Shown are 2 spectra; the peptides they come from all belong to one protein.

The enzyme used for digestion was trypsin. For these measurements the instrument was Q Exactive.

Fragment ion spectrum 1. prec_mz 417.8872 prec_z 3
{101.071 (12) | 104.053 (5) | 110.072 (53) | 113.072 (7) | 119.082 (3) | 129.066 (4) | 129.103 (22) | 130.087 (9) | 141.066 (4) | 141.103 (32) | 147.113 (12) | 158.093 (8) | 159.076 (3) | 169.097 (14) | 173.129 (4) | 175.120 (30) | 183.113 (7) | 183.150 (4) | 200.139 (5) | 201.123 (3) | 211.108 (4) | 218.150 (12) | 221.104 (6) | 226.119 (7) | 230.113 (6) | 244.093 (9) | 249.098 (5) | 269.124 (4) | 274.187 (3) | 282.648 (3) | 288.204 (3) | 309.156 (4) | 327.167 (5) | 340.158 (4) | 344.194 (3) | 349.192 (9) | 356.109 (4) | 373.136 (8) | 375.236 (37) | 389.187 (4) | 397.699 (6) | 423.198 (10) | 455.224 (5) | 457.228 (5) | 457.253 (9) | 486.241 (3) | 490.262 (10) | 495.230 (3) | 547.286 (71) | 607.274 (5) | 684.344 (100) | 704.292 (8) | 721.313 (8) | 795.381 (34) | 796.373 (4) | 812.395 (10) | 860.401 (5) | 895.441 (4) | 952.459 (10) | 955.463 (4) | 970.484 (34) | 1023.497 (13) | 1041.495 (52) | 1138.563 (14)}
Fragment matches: 684.344 y6, 547.286 y5, 110.072 immonium H, 1041.495 y10, 375.236 y3, 795.381 y7-17, 970.484 y9, 141.103 int. PA-28, 175.120 y1, 169.097 int. PA, 1138.563 y11, 1023.497 y10-18, 101.071 immonium Q, 952.459 y9-18, 812.395 y7, 490.262 y4, 158.093 y1-17, 226.119 int. PAG, 183.113 int. SI-18, 230.113 int. TQ, 397.699 y7-18(2+), 860.401 b9-17, 327.167 int. PAGT, 455.224 int. PAGTQ, 457.228 y8(2+), 141.066 int. GT-18, 129.066 int. AG, 183.150 a2, 895.441 y8-18, 173.129 int. SI-28, 288.204 y2, 201.123 int. SI, 159.076 int. GT
Match: IPAGTQHGDSIR
Conf.: 99%

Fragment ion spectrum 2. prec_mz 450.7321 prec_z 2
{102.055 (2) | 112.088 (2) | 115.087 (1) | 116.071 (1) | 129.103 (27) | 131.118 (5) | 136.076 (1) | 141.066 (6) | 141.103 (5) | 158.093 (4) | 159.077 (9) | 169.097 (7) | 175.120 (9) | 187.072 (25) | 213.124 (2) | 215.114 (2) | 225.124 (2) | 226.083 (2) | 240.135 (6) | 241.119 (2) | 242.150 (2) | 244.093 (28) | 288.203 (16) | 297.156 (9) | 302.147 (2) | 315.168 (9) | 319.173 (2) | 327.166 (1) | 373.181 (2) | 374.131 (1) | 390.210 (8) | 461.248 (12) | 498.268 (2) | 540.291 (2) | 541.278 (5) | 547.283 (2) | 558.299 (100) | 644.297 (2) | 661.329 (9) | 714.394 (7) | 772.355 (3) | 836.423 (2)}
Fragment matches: 558.299 y6, 244.093 b3, 187.072 b2, 461.248 y5, 159.077 a2, 175.120 y1, 390.210 y4, 169.097 int. PA, 714.394 y8, 240.135 int. PAA, 541.278 y6-17, 141.103 int. PA-28, 158.093 y1-17, 102.055 immonium E, 302.147 y3-17, 226.083 b3-18, 540.291 y6-18, 319.173 y3, 215.114 y2-17, 112.088 immonium R-17, 373.181 y4-17, 327.166 int. PAAS
Match: GEGVPAASGR
Conf.: 99%

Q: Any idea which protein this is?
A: Chaperone protein DnaJ (dnaJ, A0AA87TFE9, Treponema medium).

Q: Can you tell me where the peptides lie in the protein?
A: IPAGTQHGDSIR (314-325), GEGVPAASGR (328-337).

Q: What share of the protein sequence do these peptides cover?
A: That is 22 of 382 residues, so 6%.